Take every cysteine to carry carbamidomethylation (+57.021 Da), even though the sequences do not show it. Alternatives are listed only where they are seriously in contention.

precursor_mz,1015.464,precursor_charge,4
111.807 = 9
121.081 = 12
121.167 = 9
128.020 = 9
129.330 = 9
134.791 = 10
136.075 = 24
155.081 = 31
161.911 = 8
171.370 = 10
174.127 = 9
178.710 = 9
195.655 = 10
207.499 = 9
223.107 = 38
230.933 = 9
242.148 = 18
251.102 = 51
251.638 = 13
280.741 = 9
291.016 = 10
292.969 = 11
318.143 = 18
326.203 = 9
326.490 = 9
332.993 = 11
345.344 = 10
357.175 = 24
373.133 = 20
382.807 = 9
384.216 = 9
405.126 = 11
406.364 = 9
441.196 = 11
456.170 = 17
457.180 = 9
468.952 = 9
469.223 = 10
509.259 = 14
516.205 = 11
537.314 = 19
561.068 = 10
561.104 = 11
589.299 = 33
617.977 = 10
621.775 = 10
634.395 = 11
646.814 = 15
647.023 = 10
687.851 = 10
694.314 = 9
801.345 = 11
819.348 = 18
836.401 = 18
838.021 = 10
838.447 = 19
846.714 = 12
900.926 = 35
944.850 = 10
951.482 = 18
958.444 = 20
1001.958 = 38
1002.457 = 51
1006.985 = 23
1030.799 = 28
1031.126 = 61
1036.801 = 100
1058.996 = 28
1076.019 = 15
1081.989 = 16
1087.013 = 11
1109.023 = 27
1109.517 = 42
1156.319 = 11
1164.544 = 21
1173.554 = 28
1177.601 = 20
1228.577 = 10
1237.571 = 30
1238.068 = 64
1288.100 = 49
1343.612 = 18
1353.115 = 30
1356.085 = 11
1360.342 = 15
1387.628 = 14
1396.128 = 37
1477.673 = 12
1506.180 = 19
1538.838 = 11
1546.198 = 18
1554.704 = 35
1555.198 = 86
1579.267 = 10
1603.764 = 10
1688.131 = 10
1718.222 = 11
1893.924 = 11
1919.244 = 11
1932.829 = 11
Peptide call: SYIQDETIPGYSETEQTISDEEIHDEPEERPAPPR isolated at M+1 (90%)
Modifications: none | Calculated mass: 4056.8349 Da | Explained intensity: 53% | Organism: Homo sapiens | Residues whose order the peaks leave open: S1-Y2, I3-I8, S12-E13, E15-Q16, T17-I18, E22-H24, E26-R30, P31-R35
Assignments: Imm-Y (136.075) | a2 (223.107) | b2 (251.102) | int PGY (318.143) | int IQD (357.175) | int QDE (373.133) | y5 (537.314) | y10 2+ (589.299) | y11 2+ (646.814) | b7-H2O (819.348) | y14 2+ (836.401) | y15 2+ (900.926) | y16 2+ (958.444) | y17 2+ (1001.958) | y17 2+ isotope (1002.457) | y27 3+ (1036.801) | y19 2+ (1109.023) | y19 2+ isotope (1109.517) | y20-NH3 2+ (1164.544) | y10 (1177.601) | y21-H2O 2+ (1228.577) | y21 2+ (1237.571) | y21 2+ isotope (1238.068) | y22 2+ (1288.100) | y23-H2O 2+ (1343.612) | y24-NH3 2+ (1387.628) | y24 2+ (1396.128) | y25 2+ (1477.673) | y26 2+ (1506.180) | y27-NH3 2+ (1546.198) | y27 2+ (1554.704) | y27 2+ isotope (1555.198)

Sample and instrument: Sample origin: Homo sapiens. Experimental condition: clinical group: histologically normal; time: adult; material: frontal cortex; extract: basic reversed-phase peptide fractionation; method: basic reversed-phase fractionation, LTQ Orbitrap Elite; fraction: 07. Peptide fragmentation: HCD.